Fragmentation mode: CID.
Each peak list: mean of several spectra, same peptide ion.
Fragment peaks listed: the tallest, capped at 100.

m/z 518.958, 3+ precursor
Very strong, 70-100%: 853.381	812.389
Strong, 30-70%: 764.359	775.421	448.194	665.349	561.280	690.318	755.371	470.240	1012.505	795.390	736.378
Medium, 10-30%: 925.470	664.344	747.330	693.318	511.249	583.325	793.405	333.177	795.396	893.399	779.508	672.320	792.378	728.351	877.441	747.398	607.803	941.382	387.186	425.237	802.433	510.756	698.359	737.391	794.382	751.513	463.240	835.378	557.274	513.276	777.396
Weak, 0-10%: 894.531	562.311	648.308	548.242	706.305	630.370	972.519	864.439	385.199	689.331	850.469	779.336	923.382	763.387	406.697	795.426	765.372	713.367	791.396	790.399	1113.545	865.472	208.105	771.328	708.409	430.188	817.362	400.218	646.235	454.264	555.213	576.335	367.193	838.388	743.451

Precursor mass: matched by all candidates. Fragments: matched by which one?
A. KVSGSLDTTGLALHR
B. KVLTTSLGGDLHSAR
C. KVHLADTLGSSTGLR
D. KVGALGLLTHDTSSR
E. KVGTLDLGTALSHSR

B

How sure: almost certain, 99%
Peak annotations: y3 333.177; y4 470.240; y5 583.325; y6 698.359; y7 755.371; y8 812.389; y8²⁺ 406.697; y9 925.470; y9²⁺ 463.240; y10 1012.505; y11 1113.545; y11²⁺ 557.274; y12²⁺ 607.803; y13²⁺ 664.344; b6 630.370; b7 743.451; b10 972.519; y8-H2O 794.382; precursor-NH3³⁺ 513.276